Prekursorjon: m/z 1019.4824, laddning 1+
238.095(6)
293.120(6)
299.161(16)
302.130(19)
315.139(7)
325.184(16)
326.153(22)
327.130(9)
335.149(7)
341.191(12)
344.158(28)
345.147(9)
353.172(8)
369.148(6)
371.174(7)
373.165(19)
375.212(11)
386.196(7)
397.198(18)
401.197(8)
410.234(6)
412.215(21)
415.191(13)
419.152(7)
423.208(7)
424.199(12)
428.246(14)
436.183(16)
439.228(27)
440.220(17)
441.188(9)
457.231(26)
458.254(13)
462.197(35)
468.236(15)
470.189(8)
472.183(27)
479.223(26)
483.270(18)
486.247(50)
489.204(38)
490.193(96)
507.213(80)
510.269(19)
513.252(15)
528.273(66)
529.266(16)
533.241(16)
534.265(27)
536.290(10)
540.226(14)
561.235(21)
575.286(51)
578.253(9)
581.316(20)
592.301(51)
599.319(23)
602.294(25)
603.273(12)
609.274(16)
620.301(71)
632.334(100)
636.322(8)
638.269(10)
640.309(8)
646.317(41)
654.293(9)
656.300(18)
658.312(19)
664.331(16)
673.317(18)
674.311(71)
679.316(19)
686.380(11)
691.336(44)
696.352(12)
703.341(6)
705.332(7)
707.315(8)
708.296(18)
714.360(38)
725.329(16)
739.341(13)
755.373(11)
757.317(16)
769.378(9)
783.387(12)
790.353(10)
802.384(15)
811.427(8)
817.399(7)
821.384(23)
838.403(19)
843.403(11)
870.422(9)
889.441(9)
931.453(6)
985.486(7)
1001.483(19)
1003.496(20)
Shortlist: {"YSANAIAFY": "99%"}
Modifications: none
Molecular formula: C49H66N10O14
Share of listed intensity explained: 33%
Bond coverage: 6 of 8
Measured neutral mass: 1018.475 Da
Interpreted peaks: 344.158: internal SANA; 419.152: b4-NH3; 436.183: b4; 479.223: a5; 489.204: b5-H2O; 490.193: b5-NH3; 507.213: b5; 513.252: y4; 592.301: a6; 602.294: b6-H2O; 603.273: b6-NH3; 620.301: b6; 673.317: b7-H2O; 674.311: b7-NH3; 691.336: b7; 769.378: y7; 821.384: b8-NH3; 838.403: b8; 1001.483: precursor-H2O
Probable second peptide in the scan: TEAALLDSSL/1 at m/z 1019.52, with 302.130: b3; 373.165: b4; 486.247: b5; 534.265: y5; 714.360: b7

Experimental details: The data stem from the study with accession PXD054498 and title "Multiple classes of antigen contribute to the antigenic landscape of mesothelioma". Sample from Homo sapiens. Sample conditions: material: pleural effusion cells; clinical group: epithelioid malignant pleural mesothelioma; extract: HLA class I peptides (W6/32 immunoprecipitation). Digestion protocol: none (no protease). The mass spectrometer was Bruker Daltonics timsTOF series.